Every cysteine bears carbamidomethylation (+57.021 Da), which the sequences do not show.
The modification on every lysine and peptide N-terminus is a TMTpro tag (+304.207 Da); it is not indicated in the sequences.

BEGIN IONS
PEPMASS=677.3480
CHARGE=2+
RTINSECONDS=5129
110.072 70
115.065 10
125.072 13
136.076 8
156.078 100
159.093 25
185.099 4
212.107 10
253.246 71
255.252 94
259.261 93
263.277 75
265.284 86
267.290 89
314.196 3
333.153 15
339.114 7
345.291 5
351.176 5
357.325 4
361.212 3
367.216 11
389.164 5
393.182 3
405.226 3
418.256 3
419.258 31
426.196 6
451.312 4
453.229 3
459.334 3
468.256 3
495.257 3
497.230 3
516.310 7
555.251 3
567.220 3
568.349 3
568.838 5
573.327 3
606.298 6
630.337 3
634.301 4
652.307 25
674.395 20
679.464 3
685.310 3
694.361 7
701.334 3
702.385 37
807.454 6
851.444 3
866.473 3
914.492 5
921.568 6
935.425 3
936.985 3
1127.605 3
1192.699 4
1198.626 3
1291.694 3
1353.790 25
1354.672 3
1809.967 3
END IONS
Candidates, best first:
- NPWPNVDAH (probable, 95%)
Modified residues: only the fixed ones
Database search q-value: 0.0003
Neutral mass: 1352.681 Da
Peak labels: y1 (156.078) | y5 (555.251) | y6 (652.307) | y8 (935.425) | b1 (419.258) | b2 (516.310) | b3 (702.385) | b8 (1198.626) | y4-18^2+ (212.107) | y6-18 (634.301) | a3 (674.395) | int. PNVD (426.196) | imm(H) (110.072) | imm(W) (159.093)

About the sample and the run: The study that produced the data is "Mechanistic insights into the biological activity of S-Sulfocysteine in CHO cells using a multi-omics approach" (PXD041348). Taxon: Cricetulus griseus. Conditions of this sample: run type: fraction series; strain: CHO-K1 GS; material: cells; extract: tryptic peptides, high pH reversed-phase fraction; fraction: fraction 2. Cleavage enzyme: trypsin. These spectra were measured on timsTOF Pro.